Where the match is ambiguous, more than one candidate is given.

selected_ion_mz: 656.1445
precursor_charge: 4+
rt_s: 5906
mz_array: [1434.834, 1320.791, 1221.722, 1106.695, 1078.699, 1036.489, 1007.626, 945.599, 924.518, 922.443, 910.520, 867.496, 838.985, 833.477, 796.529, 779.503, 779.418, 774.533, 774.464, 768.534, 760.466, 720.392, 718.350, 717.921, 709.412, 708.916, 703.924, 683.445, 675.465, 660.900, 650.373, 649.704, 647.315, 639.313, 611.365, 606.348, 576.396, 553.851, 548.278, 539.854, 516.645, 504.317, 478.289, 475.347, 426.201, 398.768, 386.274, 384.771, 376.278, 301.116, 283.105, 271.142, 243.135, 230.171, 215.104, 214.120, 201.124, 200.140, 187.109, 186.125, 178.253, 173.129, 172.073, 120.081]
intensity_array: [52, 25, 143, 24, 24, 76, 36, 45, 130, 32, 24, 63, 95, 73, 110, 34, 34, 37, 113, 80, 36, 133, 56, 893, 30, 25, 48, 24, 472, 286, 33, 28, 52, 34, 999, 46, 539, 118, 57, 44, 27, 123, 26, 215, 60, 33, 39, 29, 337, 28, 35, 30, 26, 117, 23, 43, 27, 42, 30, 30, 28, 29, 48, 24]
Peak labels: 376.278 -> y1, 475.347 -> y2, 576.396 -> y3, 675.465 -> y4, 774.533 -> y5, 945.599 -> y7, 386.274 -> b1, 683.445 -> b4, 796.529 -> b5, 398.768 -> b5^2, 1007.626 -> b8, 504.317 -> b8^2, 1106.695 -> b9, 553.851 -> b9^2, 1221.722 -> b10, 611.365 -> b10^2, 1320.791 -> b11, 660.900 -> b11^2, 1434.834 -> b12, 717.921 -> b12^2, 774.464 -> b13^2, 838.985 -> b14^2, 867.496 -> b15^2, 924.518 -> b16^2, 779.503 -> b5-17, 708.916 -> b12-18^2, 709.412 -> b12-17^2, 768.534 -> a5, 1078.699 -> a9, 172.073 -> internal GN, 173.129 -> internal IS-28, 186.125 -> internal VN-28, 187.109 -> internal VD-28, 201.124 -> internal IS, 214.120 -> internal VN, 215.104 -> internal VD, 243.135 -> internal IE, 271.142 -> internal GNV, 283.105 -> internal EGN-18, 301.116 -> internal EGN, 426.201 -> internal PGGVD, 230.171 -> whole tag
Peptide candidates: {"(+229.16)-RPISIPGGVDVNIEGNVVTVK(+229.16)": "very strong"}
Formula: C111[13C]8H203N29[15N]2O34; Precursor error: +6.5 ppm; Matched intensity: 85%; Taxon: Desulfitobacterium hafniense; Neutral mass: 2620.549 Da

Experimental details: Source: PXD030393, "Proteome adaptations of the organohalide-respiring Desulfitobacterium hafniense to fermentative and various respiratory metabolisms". This sample is of Desulfitobacterium hafniense DCB-2 origin. Recorded for this sample: strain: DCB-2; material: cells; extract: OFF-Gel peptide fraction; fraction: 07. The enzyme used for digestion was trypsin. Instrument: Orbitrap Fusion Lumos; fragmentation: HCD.